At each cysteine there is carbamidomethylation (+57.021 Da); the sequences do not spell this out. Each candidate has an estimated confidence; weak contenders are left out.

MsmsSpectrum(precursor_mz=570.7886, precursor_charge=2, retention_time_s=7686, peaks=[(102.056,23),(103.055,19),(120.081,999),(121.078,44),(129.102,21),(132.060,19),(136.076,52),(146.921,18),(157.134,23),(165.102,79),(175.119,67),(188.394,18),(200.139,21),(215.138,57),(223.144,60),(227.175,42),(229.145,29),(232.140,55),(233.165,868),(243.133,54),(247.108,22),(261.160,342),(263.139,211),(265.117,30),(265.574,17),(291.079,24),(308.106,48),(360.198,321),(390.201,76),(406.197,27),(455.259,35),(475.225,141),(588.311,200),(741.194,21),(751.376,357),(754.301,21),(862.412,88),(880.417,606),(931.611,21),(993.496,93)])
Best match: FLEYLDQGR
Estimated confidence: near certain, 99%
PTMs: none; Elemental formula: C52H77N13O16; Calculated monoisotopic mass: 1139.5611 Da; Precursor mass error: +1.3 ppm; Precursor neutral mass: 1139.563 Da
Explained peaks: Imm-F 120.081, a(2) 233.165, y(7) 880.417, y(6) 751.376, b(2) 261.160, y(3) 360.198, y(5) 588.311, y(4) 475.225, y(8) 993.496, y(7)-H2O 862.412, b(3) 390.201, y(1) 175.119, internal LE-CO 215.138, y(2) 232.140, internal LE 243.133, Imm-Y 136.076, internal LEY 406.197, Imm-E 102.056

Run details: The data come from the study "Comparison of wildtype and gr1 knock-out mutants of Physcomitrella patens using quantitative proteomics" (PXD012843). Source species: Physcomitrium patens. The proteins underwent trypsin digestion. For these measurements the instrument was Q Exactive and fragmentation was done by HCD.